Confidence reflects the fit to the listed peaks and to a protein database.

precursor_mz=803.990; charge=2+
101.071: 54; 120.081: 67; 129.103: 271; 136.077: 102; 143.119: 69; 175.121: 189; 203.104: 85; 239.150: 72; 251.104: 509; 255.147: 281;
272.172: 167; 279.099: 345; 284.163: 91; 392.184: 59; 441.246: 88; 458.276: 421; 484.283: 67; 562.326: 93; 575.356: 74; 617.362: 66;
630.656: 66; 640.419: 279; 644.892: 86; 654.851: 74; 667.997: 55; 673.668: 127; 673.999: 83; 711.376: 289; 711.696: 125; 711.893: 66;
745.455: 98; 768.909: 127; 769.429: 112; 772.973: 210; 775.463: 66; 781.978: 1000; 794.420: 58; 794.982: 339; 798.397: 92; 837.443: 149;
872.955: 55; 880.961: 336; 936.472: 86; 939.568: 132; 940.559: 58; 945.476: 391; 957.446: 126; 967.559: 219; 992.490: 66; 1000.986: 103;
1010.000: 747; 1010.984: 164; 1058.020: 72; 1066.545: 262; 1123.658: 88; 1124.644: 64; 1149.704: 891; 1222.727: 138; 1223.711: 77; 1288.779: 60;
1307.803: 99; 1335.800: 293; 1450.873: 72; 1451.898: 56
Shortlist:
1) TTVRPIGIEVGVLPR, 0.99
Elemental formula: C72H127N21O20 | Calculated monoisotopic mass: 1605.9566 Da | Bond coverage: 8 of 14 | Measured neutral mass: 1605.965 Da | Cleavage: one end was not made by the enzyme
Fragment annotation: 1149.70 [y11] | 458.28 [b4] | 794.98 [precursor-H2O++] | 1335.80 [b13] | 255.15 [y2-NH3] | 640.42 [y6] | 967.56 [b9] | 175.12 [y1] | 272.17 [y2] | 1222.73 [b12] | 939.57 [y9] | 1307.80 [a13] | 562.33 [b11++] | 284.16 [b3-H2O] | 441.25 [b4-NH3] | 1123.66 [b11] | 644.89 [y12-NH3++] | 203.10 [b2] | 575.36 [y11++] | 484.28 [b9++] | 1288.78 [y12-NH3]

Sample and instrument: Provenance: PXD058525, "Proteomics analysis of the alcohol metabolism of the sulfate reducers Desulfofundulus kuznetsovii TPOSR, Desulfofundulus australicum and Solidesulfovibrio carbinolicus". The digesting enzyme was trypsin. Run on Orbitrap Exploris 480, fragmented with HCD.